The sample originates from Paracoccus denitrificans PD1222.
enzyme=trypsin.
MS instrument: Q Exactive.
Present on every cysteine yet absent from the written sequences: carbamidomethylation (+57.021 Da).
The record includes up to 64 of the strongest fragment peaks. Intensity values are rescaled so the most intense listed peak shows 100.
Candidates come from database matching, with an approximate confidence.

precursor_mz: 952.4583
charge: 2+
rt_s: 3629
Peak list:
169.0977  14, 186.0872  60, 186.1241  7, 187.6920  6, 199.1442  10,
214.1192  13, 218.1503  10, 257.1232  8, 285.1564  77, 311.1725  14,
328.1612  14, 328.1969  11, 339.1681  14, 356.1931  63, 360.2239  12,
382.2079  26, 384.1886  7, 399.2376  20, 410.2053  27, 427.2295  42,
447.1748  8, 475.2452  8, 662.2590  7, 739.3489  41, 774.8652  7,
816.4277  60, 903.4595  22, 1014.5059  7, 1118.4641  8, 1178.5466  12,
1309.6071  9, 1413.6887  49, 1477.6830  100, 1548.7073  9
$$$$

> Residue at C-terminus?
Lysine (K).

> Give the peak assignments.
m/z 218.1503: y2+ +AK
m/z 360.2239: y4+ +AA
m/z 475.2452: y5+ +D
m/z 816.4277: y8+ +PML
m/z 903.4595: y9+ +S
m/z 1178.5466: y11+ +M(+15.99)Q
m/z 1477.6830: y14+ +PAM
m/z 739.3489: y14++
m/z 1548.7073: y15+ +A
m/z 774.8652: y15++
m/z 186.0872: b2+ +AN
m/z 285.1564: b3+ +V
m/z 356.1931: b4+ +A
m/z 427.2295: b5+ +A
m/z 1413.6887: y14-CH4SO+
m/z 339.1681: b4-NH3+
m/z 410.2053: b5-NH3+
m/z 328.1969: a4+
m/z 399.2376: a5+
m/z 169.0977: int. AP
m/z 186.1241: int. NV-CO
m/z 214.1192: int. NV
m/z 311.1725: int. AAPA
m/z 447.1748: int. PAMM(+15.99)
m/z 662.2590: int. PAMM(+15.99)QS

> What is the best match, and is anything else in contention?
ANVAAPAMM(+15.99)QSPMLDAAAK (strong); alternatively ANVAAPAM(+15.99)MQSPMLDAAAK (very weak)
Too few site-determining ions to place the modification firmly.

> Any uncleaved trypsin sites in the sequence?
Count: 0.

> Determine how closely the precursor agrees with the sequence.
Referenced to the computed m/z of 952.4574, the error is +1.0 ppm.